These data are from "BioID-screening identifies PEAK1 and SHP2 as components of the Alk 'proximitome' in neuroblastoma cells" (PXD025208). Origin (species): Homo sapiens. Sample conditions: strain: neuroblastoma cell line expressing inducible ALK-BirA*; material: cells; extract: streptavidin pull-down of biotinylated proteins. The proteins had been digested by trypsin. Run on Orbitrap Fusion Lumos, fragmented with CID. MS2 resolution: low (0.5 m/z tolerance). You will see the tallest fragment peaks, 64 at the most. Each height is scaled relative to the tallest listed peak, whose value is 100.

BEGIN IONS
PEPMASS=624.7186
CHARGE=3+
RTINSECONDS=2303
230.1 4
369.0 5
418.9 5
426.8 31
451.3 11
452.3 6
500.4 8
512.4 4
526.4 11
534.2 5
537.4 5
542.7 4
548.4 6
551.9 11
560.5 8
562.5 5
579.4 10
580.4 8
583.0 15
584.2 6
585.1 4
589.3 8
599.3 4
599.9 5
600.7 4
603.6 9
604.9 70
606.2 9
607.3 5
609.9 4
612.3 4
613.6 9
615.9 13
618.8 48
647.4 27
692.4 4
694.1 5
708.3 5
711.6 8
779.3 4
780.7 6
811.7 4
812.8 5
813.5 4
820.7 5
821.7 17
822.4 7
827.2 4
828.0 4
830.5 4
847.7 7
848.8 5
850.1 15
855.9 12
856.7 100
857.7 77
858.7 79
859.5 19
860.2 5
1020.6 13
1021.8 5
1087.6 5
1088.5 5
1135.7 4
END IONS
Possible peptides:
1. [TMTpro]-K[TMTpro]DQALEQK[TMTpro] - almost certain
Modifications: a TMTpro tag on the N-terminus, a TMTpro tag on K1 and a TMTpro tag on K8 | Molecular formula: C64[13C]21H145N15[15N]6O24 | Theoretical neutral mass: 1871.1298 Da | From protein: Microtubule-associated protein 1A (MAP1A, P78559) | Protein's organism: Homo sapiens | Neutral mass: 1871.134 Da | Stretches of unproven order: Q3-A4
Matched peaks: y1 = 451.3, y2 = 579.4, y3 = 708.3, y4 = 821.7, y6 = 1020.6, y7 = 1135.7, b2++ = 426.8, b4++ = 526.4, b5++ = 583.0, b6++ = 647.4, b7++ = 711.6, precursor-H2O+++ = 618.8